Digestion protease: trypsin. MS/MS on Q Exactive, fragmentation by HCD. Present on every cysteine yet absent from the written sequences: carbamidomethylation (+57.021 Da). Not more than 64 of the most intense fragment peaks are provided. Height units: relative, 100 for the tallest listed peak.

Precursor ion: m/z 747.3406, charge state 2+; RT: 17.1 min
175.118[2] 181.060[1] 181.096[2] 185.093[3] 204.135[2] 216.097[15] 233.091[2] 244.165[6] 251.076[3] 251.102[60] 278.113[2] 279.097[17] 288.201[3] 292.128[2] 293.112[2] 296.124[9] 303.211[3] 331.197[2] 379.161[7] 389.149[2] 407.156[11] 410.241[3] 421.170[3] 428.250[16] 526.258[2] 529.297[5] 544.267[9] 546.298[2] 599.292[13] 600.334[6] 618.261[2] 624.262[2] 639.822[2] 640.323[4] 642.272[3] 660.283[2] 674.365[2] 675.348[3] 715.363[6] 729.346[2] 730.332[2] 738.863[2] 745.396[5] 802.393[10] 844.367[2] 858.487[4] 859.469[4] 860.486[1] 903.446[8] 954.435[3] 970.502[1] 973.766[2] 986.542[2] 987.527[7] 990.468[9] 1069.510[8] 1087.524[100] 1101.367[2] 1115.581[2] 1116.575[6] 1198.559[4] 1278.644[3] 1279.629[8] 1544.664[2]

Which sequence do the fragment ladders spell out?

The precursor m/z of 747.3406 at charge 2+ translates to a neutral mass of 1492.667 Da.

y ions read from the C-terminal end; the starting point is water plus a proton (19.018):
y2 244.165: +225.147 = a gap consistent with K + P
y3 331.197: +87.032 = S
y4 428.250: +97.053 = P
y5 529.297: +101.047 = T
y6 600.334: +71.037 = A
y7 715.363: +115.029 = D
y8 802.393: +87.030 = S
y9 903.446: +101.053 = T
y10 990.468: +87.022 = S
y11 1087.524: +97.056 = P
Interval from the last y ion to the full peptide (MH+): 406.15 = a stretch of undetermined residues

The b-ion series, read from the N-terminus, with a start of 1.007 (one proton):
b2 279.097: +278.090 = a gap consistent with D + Y, or F + M, or M + M(+15.99)
b3 407.156: +128.059 = Q

Putting the steps together: <gap 278.090>QPSTSDATPS<gap 225.147>. This is not a full sequence.

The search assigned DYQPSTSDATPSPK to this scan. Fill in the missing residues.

DY accounts for the 278.090 gap (calc. 278.090).
PK accounts for the 225.147 gap (calc. 225.148).
Peptide mass: 1492.668 Da (calculated).

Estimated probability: 99%
Identified fragments: int. PS at 185.093 | y2 at 244.165 | a2 at 251.102 | b2 at 279.097 | int. YQ at 292.128 | y3 at 331.197 | a3 at 379.161 | b3-18 at 389.149 | b3 at 407.156 | y4-18 at 410.241 | y4 at 428.250 | y5 at 529.297 | y11^2 at 544.267 | y12-18^2 at 599.292 | y6 at 600.334 | y7 at 715.363 | y8 at 802.393 | y9 at 903.446 | y10 at 990.468 | y11-18 at 1069.510 | y11 at 1087.524 | y12-17 at 1198.559
Likely co-fragmented peptide: SQYEQLAEQNRK (2+, m/z 747.37): b2 at 216.097 | y2 at 303.211 | y6 at 745.396 | y8 at 986.542 | y9 at 1115.581 | y10 at 1278.644